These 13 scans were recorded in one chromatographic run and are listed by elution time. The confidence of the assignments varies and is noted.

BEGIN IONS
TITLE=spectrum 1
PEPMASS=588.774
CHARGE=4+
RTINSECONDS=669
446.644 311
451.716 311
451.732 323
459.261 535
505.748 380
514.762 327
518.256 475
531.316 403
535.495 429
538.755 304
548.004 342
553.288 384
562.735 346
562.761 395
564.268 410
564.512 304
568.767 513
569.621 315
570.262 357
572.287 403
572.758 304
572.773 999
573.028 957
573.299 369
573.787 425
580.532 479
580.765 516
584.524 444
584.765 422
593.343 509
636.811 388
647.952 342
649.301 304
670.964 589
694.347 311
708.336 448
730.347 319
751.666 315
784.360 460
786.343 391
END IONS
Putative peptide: VDKANEEFM(ox)ESNKM(ox)HAINGR
Chance of being right: 60%
Peaks accounted for:
m/z 459.261: y4+
m/z 572.287: y10++
m/z 572.773: p-CH4SO++++
m/z 573.028: p-CH4SO++++ iso1
m/z 584.524: p-NH3++++
m/z 636.811: y11++
m/z 751.666: y19+++

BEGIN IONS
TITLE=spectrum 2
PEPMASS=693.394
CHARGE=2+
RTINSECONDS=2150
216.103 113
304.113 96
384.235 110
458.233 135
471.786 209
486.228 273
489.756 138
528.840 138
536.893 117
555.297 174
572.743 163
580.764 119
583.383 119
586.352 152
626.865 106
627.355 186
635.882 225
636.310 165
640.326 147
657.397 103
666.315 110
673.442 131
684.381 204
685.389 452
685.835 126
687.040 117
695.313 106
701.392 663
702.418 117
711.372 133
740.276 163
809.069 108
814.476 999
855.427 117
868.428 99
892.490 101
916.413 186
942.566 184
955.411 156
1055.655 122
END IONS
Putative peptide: DSQLKLPQTLSR
Chance of being right: 90%
Calculated mass: 1384.7674 Da; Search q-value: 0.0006; Stretches of unproven order: S2-Q3, P7-R12
Peaks accounted for:
m/z 471.786: y8++
m/z 626.865: y11-H2O++
m/z 627.355: y11-NH3++
m/z 635.882: y11++
m/z 684.381: p-H2O++
m/z 685.389: b6+
m/z 701.392: y6+
m/z 814.476: y7+
m/z 892.490: b8-H2O+
m/z 942.566: y8+
m/z 1055.655: y9+

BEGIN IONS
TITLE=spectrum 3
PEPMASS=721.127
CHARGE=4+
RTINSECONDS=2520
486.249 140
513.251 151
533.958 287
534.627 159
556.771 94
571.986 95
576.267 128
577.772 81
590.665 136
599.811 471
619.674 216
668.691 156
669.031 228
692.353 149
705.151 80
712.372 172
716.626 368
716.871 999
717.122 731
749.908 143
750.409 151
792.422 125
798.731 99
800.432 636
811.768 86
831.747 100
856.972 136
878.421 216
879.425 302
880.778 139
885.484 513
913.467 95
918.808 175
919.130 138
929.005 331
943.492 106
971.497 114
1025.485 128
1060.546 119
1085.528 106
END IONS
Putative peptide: KIFTSDADFSGITDDHKLAVSHVIHK
Chance of being right: 90%
Calculated mass: 2880.4770 Da; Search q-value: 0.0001; Stretches of unproven order: K1-I2, T4-D6, A7-D8, D14-K26
Peaks accounted for:
m/z 513.251: b9++
m/z 533.958: y14+++
m/z 556.771: b10++
m/z 576.267: b11-H2O++
m/z 590.665: y16+++
m/z 619.674: y17+++
m/z 668.691: y18+++
m/z 669.031: y18+++ iso1
m/z 692.353: b6+
m/z 716.626: p-H2O++++
m/z 716.871: p-NH3++++
m/z 717.122: p-NH3++++ iso1
m/z 749.908: y13++
m/z 750.409: y13++ iso1
m/z 800.432: y14++
m/z 831.747: y23+++
m/z 856.972: y15++
m/z 878.421: b8+
m/z 880.778: y24+++
m/z 885.484: y16++
m/z 929.005: y17++
m/z 1025.485: b9+

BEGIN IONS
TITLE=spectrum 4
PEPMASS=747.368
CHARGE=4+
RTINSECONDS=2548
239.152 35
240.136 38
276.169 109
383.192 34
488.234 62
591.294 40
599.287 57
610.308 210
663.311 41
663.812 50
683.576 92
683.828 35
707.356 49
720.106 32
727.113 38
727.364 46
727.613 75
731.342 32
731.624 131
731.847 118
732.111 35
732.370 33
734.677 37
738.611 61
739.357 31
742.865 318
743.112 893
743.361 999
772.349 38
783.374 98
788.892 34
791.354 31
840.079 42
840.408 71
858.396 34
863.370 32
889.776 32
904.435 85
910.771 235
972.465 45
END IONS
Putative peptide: QKPDGIFQEDGPVIHQEM(ox)IGGFRDTR
Chance of being right: 90%
Calculated mass: 2985.4403 Da; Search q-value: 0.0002; Stretches of unproven order: Q1-K2, P3-D4, G5-I6, F7-E9, P12-I14, E17-D24, T25-R26
Peaks accounted for:
m/z 239.152: b2-H2O+
m/z 240.136: b2-NH3+
m/z 276.169: y2+
m/z 383.192: int PDGI
m/z 488.234: y12+++
m/z 591.294: y15+++
m/z 599.287: y10++
m/z 610.308: y16+++
m/z 663.311: y11++
m/z 663.812: y11++ iso1
m/z 731.847: y12++
m/z 742.865: p-H2O++++
m/z 743.112: p-NH3++++
m/z 743.361: p-NH3++++ iso1
m/z 783.374: y20+++
m/z 840.079: y22+++
m/z 840.408: y22+++ iso1
m/z 904.435: b24+++
m/z 910.771: y24+++
m/z 972.465: y17++

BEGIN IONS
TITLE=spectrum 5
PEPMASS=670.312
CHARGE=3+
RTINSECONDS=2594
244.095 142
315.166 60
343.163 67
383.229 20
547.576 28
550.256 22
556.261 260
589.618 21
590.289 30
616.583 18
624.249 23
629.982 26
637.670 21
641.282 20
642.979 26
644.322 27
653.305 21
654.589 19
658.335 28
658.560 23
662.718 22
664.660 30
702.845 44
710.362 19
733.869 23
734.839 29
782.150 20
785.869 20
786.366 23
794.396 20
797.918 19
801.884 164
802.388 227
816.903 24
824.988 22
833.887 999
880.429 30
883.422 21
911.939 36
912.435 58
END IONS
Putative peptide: DAGVPTYM(ox)YEFQYRPR
Chance of being right: 90%
Calculated mass: 2007.9149 Da; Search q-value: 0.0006; Stretches of unproven order: D1-A2, P5-T6, M8-R16
Peaks accounted for:
m/z 244.095: b3+
m/z 315.166: a4+
m/z 343.163: b4+
m/z 653.305: y9++
m/z 702.845: y10-CH4SO++
m/z 734.839: y10++
m/z 833.887: y12++
m/z 883.422: y13++
m/z 911.939: y14++
m/z 912.435: y14++ iso1

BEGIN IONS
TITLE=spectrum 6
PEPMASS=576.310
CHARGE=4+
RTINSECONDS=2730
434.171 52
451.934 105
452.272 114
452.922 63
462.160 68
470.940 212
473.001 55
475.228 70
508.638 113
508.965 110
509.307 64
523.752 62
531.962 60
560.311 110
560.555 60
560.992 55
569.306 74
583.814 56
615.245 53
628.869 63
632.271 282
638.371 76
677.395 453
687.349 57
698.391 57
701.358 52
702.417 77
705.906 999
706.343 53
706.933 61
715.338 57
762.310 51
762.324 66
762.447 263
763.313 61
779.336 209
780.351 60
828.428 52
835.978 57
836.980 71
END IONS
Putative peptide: M(ox)AENLGFLGPLKNQAADQIKK
Chance of being right: 90%
Calculated mass: 2301.2151 Da; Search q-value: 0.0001; Stretches of unproven order: M1-N4, L5-G6, L11-N13, Q14-A15, A16-K21
Peaks accounted for:
m/z 434.171: a4+
m/z 451.934: y12+++
m/z 452.272: y12+++ iso1
m/z 462.160: b4+
m/z 470.940: y13+++
m/z 508.638: y14+++
m/z 560.311: p-CH4SO++++
m/z 615.245: b6-NH3+
m/z 628.869: y11++
m/z 632.271: b6+
m/z 677.395: y12++
m/z 701.358: b13++
m/z 702.417: y6+
m/z 705.906: y13++
m/z 715.338: b7-CH4SO+
m/z 762.310: b7-NH3+
m/z 762.447: y14++
m/z 779.336: b7+
m/z 828.428: b8-CH4SO+
m/z 835.978: y15++

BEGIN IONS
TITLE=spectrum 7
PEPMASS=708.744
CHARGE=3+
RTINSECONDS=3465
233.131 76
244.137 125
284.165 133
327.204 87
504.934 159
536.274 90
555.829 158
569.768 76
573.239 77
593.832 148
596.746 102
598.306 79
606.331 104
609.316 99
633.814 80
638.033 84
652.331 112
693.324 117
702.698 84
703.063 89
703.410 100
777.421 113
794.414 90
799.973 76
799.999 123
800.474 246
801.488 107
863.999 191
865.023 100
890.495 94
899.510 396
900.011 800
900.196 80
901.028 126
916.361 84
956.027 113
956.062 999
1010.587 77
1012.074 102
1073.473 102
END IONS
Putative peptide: NVIAETIRGQAGIVLQNTVK
Chance of being right: 60%
Peaks accounted for:
m/z 327.204: b3+
m/z 801.488: y7+
m/z 863.999: y16++
m/z 899.510: y17++
m/z 900.011: y17++ iso1
m/z 956.062: y18++

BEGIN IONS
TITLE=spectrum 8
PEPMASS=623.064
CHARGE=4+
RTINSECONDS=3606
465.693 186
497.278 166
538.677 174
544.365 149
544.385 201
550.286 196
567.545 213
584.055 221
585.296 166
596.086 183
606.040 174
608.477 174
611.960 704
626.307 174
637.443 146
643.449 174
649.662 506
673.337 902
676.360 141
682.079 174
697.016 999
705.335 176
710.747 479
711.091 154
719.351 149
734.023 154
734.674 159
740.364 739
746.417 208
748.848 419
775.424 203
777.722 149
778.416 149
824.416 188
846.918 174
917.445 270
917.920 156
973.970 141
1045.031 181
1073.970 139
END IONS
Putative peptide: ASLEAAIADAEQRGEM(ox)AVKDAQAK
Chance of being right: 90%
Calculated mass: 2488.2228 Da; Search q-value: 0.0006; Stretches of unproven order: A1-S2, L3-E4, A8-D9, A10-K24
Peaks accounted for:
m/z 611.960: y17+++
m/z 649.662: y18+++
m/z 673.337: y19+++
m/z 697.016: y20+++
m/z 777.722: y22+++
m/z 824.416: y15++
m/z 917.445: y17++
m/z 973.970: y18++
m/z 1045.031: y20++

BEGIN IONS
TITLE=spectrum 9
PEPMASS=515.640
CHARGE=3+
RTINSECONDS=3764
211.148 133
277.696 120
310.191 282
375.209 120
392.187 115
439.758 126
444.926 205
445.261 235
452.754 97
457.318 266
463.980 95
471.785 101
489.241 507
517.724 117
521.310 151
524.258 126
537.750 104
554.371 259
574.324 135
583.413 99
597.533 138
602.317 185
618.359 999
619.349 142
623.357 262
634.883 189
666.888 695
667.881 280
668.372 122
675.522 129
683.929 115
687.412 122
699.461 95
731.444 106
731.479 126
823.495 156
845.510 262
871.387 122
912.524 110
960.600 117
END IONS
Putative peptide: LVPIYDLIPVKM(ox)K
Chance of being right: 90%
Calculated mass: 1543.9048 Da; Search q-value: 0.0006; Stretches of unproven order: L1-V2, P3-L7, V10-K13
Peaks accounted for:
m/z 375.209: int VKM(ox)
m/z 444.926: y11+++
m/z 445.261: y11+++ iso1
m/z 521.310: y4+
m/z 602.317: int PIYDL
m/z 618.359: y5+
m/z 634.883: y11-CH4SO++
m/z 666.888: y11++
m/z 731.444: y6+

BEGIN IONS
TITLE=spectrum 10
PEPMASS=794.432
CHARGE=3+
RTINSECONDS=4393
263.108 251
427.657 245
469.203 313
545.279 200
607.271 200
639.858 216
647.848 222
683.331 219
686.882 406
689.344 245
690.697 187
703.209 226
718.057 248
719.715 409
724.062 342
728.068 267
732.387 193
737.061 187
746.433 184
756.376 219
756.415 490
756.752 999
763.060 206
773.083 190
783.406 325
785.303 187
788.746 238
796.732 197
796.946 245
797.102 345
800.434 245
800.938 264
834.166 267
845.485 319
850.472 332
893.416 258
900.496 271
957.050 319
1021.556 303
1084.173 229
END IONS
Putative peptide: NPQELTVVQGEVLEVLDQSKR
Chance of being right: 90%
Calculated mass: 2380.2598 Da; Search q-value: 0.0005; Stretches of unproven order: V8-Q9, G10-E14, V15-R21
Peaks accounted for:
m/z 469.203: b4+
m/z 683.331: b6+
m/z 686.882: y12++
m/z 724.062: y19+++
m/z 756.415: y20+++
m/z 756.752: y20+++ iso1
m/z 788.746: p-NH3+++
m/z 800.434: y14++
m/z 800.938: y14++ iso1
m/z 845.485: y7+
m/z 900.496: y16++
m/z 957.050: y17++
m/z 1021.556: y18++

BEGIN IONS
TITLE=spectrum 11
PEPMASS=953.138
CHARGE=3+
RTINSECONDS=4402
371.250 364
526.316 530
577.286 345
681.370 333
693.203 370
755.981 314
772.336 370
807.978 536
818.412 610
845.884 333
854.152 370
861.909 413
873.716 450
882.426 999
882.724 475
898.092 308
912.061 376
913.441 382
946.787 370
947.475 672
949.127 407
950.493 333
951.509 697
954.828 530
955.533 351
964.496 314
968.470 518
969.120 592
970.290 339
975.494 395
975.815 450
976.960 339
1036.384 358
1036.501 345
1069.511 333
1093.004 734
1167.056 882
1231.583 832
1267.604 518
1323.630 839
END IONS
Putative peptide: VILAEFNYNAEPLETFPFDQSKER
Chance of being right: 60%
Peaks accounted for:
m/z 526.316: b5+
m/z 577.286: y9++
m/z 861.909: y14++
m/z 947.475: p-NH3+++
m/z 950.493: b8+
m/z 1093.004: y18++

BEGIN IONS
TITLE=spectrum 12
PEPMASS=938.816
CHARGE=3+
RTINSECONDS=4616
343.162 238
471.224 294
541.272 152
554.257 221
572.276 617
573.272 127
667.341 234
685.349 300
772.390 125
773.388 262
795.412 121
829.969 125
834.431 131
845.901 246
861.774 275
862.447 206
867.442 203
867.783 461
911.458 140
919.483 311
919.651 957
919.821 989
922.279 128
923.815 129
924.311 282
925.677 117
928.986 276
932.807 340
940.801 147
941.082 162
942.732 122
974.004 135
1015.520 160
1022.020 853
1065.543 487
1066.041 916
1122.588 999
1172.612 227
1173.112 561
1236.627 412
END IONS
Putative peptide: DVQQTLSPGDELYKIIQQWPHYR
Chance of being right: 60%
Peaks accounted for:
m/z 343.162: b3+
m/z 471.224: b4+
m/z 554.257: b5-H2O+
m/z 572.276: b5+
m/z 667.341: b6-H2O+
m/z 685.349: b6+
m/z 772.390: b7+
m/z 932.807: p-H2O+++
m/z 1022.020: y16++
m/z 1065.543: y17++
m/z 1066.041: y17++ iso1
m/z 1172.612: y19++
m/z 1173.112: y19++ iso1
m/z 1236.627: y20++

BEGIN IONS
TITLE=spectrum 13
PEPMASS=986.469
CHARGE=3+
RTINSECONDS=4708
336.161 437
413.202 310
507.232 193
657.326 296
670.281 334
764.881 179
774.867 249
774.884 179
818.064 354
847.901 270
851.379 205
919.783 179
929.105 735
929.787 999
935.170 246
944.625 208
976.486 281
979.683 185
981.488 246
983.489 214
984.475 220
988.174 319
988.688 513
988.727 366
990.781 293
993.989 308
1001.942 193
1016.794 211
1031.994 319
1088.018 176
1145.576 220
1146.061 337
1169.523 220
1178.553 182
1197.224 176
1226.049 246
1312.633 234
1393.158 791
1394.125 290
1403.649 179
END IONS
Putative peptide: LDTTETEKGPIQSM(ox)FFGYLLYGNYPG
Chance of being right: 60%
Peaks accounted for:
m/z 336.161: y3+
m/z 413.202: b4-H2O+
m/z 657.326: b12++
m/z 670.281: y6+
m/z 847.901: b15++
m/z 1088.018: b19++
m/z 1393.158: b24++

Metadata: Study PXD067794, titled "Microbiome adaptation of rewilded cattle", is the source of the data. Source species: Bos taurus. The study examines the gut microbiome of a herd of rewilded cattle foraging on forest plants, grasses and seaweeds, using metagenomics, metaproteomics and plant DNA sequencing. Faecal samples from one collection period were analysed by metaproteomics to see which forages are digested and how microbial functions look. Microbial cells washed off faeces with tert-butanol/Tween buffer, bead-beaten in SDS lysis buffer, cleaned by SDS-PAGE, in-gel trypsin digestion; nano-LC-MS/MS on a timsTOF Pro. Experimental condition: material: feces; setting: rewilded free-ranging herd, forest and coastal foraging; extract: microbial cell protein, in-gel tryptic digest. Cleaved with trypsin. The measurements were made on timsTOF Pro.